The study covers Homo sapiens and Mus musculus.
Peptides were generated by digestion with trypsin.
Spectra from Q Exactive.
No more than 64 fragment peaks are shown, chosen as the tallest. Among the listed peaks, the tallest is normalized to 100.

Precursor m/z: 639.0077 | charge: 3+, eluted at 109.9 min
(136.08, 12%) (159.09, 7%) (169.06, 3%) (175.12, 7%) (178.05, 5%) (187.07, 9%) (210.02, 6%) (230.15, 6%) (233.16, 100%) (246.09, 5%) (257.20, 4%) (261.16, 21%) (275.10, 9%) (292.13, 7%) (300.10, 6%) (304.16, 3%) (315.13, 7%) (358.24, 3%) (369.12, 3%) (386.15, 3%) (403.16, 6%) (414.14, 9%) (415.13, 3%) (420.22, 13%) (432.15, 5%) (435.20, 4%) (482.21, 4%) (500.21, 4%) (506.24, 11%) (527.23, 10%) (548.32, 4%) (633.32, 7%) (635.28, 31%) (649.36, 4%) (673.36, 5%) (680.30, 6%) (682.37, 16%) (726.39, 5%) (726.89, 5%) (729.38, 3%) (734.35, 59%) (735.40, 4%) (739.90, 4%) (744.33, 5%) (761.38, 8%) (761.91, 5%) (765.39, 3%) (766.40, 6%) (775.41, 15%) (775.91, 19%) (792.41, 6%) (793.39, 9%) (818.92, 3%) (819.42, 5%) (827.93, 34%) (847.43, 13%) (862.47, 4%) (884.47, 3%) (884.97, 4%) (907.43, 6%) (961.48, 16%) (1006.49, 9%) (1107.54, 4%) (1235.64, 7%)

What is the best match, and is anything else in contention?
FIADQLDHLNVTKKWS (confident, 99%)

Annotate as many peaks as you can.
159.09 -> Imm-W | 233.16 -> a2 | 261.16 -> b2 | 292.13 -> y2 | 315.13 -> int(ADQ) | 358.24 -> int(TKK) | 420.22 -> y3 | 548.32 -> y4 | 649.36 -> y5 | 792.41 -> y13^2 | 818.92 -> y14-18^2 | 819.42 -> y14-17^2 | 827.93 -> y14^2 | 862.47 -> y7 | 884.47 -> y15^2 | 884.97 -> y15^2+i
Looks chimeric with: EGMNIVEAMER [z=2] - 175.12 -> y1 | 187.07 -> b2 | 304.16 -> y2 | 432.15 -> b4 | 435.20 -> y3 | 506.24 -> y4 | 635.28 -> y5 | 734.35 -> y6 | 847.43 -> y7 | 961.48 -> y8